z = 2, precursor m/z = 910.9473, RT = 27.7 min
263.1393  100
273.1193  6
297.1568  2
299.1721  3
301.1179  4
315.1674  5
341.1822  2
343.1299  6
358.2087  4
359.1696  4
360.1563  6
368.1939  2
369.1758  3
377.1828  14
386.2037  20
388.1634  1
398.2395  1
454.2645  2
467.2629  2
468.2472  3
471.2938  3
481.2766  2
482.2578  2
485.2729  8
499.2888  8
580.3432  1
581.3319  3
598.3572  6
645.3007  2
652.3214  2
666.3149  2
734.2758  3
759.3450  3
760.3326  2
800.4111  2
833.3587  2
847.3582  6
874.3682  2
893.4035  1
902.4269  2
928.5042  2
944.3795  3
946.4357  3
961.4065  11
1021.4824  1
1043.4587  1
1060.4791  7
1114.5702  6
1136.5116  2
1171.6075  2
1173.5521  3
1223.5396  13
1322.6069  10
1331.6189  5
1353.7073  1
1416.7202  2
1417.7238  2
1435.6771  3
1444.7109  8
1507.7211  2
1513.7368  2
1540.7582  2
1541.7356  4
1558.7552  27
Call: ISNALVSDKGEGC[+57.0215]INPF, confident
Mods: carbamidomethylation on C13 | Mass error: +1.4 ppm | Matched intensity: 78% | Bonds covered: 12 of 16 | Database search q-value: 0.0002 | Protein: PrkA protein (prkA, Q1D060) | Species: Myxococcus xanthus | Precursor neutral mass: 1819.880 Da
Ions assigned: y2 (263.1393) | y3 (377.1828) | y9 (1021.4824) | y10 (1136.5116) | y11 (1223.5396) | y12 (1322.6069) | y13 (1435.6771) | b3 (315.1674) | b4 (386.2037) | b5 (499.2888) | b6 (598.3572) | b8 (800.4111) | b9 (928.5042) | b11 (1114.5702) | b12 (1171.6075) | b13 (1331.6189) | b13(2+) (666.3149) | b14 (1444.7109) | b15 (1558.7552) | y3-H2O (359.1696) | y3-NH3 (360.1563) | b3-H2O (297.1568) | b4-H2O (368.1939) | b4-NH3 (369.1758) | b5-H2O (481.2766) | b5-NH3 (482.2578) | b6-H2O (580.3432) | b6-NH3 (581.3319) | b15-H2O (1540.7582) | b15-NH3 (1541.7356) | a4 (358.2087) | a5 (471.2938) | a14 (1416.7202) | prec-NH3(2+) (902.4269) | internal-SNA (273.1193) | internal-NAL (299.1721) | internal-C[+57.0215]IN (388.1634) | internal-NALV (398.2395) | a14 M+1 (1417.7238)

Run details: Species of origin: Myxococcus xanthus DK 1622. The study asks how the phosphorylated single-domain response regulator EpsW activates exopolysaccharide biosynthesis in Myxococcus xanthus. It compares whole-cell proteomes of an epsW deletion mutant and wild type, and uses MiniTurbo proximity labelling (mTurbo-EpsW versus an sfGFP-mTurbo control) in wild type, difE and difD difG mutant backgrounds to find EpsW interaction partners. Recorded for this sample: strain: DK1622 background; material: cells. Digestion: trypsin. Tandem mass spectra were obtained on Orbitrap Exploris 480 by means of HCD fragmentation.